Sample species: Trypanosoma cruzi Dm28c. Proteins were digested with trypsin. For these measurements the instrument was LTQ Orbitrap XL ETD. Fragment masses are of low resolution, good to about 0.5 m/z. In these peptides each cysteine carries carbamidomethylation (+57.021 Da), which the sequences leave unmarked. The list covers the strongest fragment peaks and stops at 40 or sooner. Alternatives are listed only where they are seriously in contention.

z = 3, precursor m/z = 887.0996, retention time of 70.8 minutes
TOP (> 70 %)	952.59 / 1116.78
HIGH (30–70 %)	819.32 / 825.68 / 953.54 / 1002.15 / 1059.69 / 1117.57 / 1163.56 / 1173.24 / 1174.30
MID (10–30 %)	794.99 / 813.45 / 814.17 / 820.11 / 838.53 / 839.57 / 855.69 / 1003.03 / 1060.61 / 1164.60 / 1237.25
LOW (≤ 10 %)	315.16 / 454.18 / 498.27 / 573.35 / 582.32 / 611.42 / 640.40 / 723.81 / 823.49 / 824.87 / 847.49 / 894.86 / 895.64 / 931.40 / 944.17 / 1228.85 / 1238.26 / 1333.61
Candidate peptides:
1) SVQLNDVDLSCIAEALCSTAHSIR, probability 90%
Mods: only the fixed ones | Chemical formula: C109H183N33O40S2 | Theoretical neutral mass: 2658.2742 Da | Precursor mass error: +1.1 ppm | Explained intensity: 47% | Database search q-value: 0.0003 | From protein: Leucine-rich repeat protein (TCDM_06378, V5BC30) | Residues: 44-67 | Protein's organism: Trypanosoma cruzi | Precursor neutral mass: 2658.277 Da | Stretches of unproven order: S1-V2, C11-L16, C17-R24
Matched peaks: 931.40: y8 | 794.99: y14 2+ | 838.53: y15 2+ +S | 894.86: y16 2+ +L | 952.59: y17 2+ +D | 1002.15: y18 2+ +V | 1059.69: y19 2+ +D | 1116.78: y20 2+ +N | 1173.24: y21 2+ +L | 1237.25: y22 2+ +Q | 315.16: b3 +SVQ | 640.40: b6-NH3